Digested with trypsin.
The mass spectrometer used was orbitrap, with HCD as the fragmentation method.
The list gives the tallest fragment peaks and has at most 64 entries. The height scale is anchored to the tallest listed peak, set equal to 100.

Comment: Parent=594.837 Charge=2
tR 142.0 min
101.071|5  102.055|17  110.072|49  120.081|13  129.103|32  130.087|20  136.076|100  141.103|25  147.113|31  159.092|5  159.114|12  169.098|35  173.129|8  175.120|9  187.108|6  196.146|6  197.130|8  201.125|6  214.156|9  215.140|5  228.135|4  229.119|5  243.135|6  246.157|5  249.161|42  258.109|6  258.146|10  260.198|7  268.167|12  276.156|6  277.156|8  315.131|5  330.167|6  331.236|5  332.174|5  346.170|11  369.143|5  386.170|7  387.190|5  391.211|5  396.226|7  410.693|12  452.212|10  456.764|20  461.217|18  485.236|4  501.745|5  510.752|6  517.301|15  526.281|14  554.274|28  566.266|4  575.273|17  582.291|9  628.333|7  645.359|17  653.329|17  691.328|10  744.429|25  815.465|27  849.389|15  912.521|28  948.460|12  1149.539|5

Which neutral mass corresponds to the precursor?
1187.659 Da, which is the difference m/z − 1.00728 multiplied by 2.

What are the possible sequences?
LYPAVQGEAIK (99%)

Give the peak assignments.
imm Q at 101.071, imm E at 102.055, y1-H2O at 129.103, y1-NH3 at 130.087, imm Y at 136.076, y1 at 147.113, a2 at 249.161, int(GEA) at 258.109, y2 at 260.198, int(PAV) at 268.167, b2 at 277.156, int(QGE) at 315.131, y3 at 331.236, int(QGEA) at 386.170, int(PAVQ) at 396.226, y9²⁺ at 456.764, y5 at 517.301, int(PAVQGE) at 582.291, y6-NH3 at 628.333, y6 at 645.359, y7 at 744.429, y8 at 815.465, y9 at 912.521

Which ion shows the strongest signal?
The identity of the m/z 136.076 peak is imm Y: the immonium ion of tyrosine.

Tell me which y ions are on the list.
y1, y2, y3, y5, y6, y7, y8 and y9.

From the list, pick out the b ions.
b2.

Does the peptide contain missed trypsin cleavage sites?
No missed sites.